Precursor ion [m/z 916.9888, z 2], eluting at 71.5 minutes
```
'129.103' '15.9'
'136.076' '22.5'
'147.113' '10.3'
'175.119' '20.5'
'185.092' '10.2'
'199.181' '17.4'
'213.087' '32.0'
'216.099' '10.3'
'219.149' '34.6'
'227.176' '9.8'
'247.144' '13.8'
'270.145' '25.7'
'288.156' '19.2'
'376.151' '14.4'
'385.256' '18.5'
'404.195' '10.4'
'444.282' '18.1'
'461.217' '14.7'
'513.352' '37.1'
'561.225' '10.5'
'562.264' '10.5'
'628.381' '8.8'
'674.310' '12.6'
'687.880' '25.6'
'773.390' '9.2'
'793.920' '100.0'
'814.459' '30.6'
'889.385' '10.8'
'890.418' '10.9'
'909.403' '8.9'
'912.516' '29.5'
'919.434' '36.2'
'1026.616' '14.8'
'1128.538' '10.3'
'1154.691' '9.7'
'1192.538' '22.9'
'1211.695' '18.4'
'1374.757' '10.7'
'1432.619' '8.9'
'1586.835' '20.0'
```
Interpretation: FVPDYGGALVWDKPLR
Reliability: 99%
Molecular formula: C88H129N21O22; Mass error: +0.5 ppm; Share of listed intensity explained: 57%; Bond coverage: 10 of 15; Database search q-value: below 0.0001; Species: Ectocarpus siliculosus
Assigned peaks: y1 = 175.12 | y3 = 385.26 | y4 = 513.35 | y5 = 628.38 | y6 = 814.46 | y8 = 1026.62 | y11 = 1211.70 | y12 = 1374.76 | y12++ = 687.88 | y14 = 1586.84 | y14++ = 793.92 | b2 = 247.14 | b14++ = 773.39 | a2 = 219.15 | internal PD-CO = 185.09 | internal PD = 213.09 | internal PDY = 376.15 | imm Y = 136.08

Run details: Sample organism: Ectocarpus siliculosus. The protease here was trypsin. Instrument: Q Exactive HF-X; fragmentation: HCD.